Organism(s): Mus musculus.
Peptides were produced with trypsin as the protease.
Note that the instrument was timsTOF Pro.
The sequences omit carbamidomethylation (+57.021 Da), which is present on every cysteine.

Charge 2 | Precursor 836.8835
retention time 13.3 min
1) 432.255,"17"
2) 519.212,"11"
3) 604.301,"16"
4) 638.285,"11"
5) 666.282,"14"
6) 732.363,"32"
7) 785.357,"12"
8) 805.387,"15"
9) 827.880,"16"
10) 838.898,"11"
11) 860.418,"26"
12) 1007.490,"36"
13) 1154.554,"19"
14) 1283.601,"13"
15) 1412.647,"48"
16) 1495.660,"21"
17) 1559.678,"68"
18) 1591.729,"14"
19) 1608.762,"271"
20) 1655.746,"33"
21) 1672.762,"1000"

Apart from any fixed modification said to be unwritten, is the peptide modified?
Yep: oxidation on M2.

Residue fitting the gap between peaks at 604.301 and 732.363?
The spacing of 128.062 matches glutamine (Q), whose residue mass is 128.059.

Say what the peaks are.
1672.76  p
1559.68  y12
1412.65  y11
1007.49  y8
732.36  y6
860.42  y7
1154.55  y9
432.26  y3
827.88  p-H2O 2+
604.30  y5
666.28  b5
1283.60  y10
519.21  b4
638.29  a5

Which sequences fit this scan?
1. IM[+15.9949]EEFFQQGDKER, secure, 99%

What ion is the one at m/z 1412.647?
The peak at m/z 1412.647 is assigned to y11, which represents the last 11 residues (EEFFQQGDKER), charge 1+.

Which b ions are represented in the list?
b4 and b5.